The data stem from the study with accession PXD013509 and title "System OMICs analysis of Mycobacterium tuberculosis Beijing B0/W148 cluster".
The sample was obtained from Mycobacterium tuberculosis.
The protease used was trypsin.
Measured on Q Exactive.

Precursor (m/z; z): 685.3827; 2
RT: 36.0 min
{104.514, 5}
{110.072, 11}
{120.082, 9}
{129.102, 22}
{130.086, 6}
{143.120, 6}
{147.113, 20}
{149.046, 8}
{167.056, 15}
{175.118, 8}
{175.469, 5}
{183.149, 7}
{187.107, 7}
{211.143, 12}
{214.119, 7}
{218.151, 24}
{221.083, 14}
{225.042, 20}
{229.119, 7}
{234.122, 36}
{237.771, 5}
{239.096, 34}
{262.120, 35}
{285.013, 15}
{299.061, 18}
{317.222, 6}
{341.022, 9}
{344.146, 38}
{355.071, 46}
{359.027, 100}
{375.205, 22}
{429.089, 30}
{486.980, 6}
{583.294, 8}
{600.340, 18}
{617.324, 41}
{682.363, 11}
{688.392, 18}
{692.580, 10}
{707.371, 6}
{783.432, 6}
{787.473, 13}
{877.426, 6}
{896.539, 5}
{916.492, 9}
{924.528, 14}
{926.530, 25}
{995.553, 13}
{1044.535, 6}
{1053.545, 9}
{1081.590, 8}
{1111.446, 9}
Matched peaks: y1 = 147.113, y2 = 218.151, y3 = 317.222, y7 = 688.392, y8 = 787.473, y9 = 924.528, y10 = 995.553, b2 = 262.120, b3 = 375.205, b5 = 583.294, b6 = 682.363, b10 = 1053.545, y1-H2O = 129.102, y1-NH3 = 130.086, a2 = 234.122, imm. H = 110.072, imm. F = 120.082
Candidate sequences:
- NFLAHVGTVNVAK | 99%
PTMs: none
Elemental formula: C62H100N18O17
Explained intensity: 33%
Bond coverage: 8 of 12
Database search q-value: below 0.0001
Protein: Serine protease Hip1 (hip1, P9WHR3)
Position in protein: 196-208
Species: Mycobacterium tuberculosis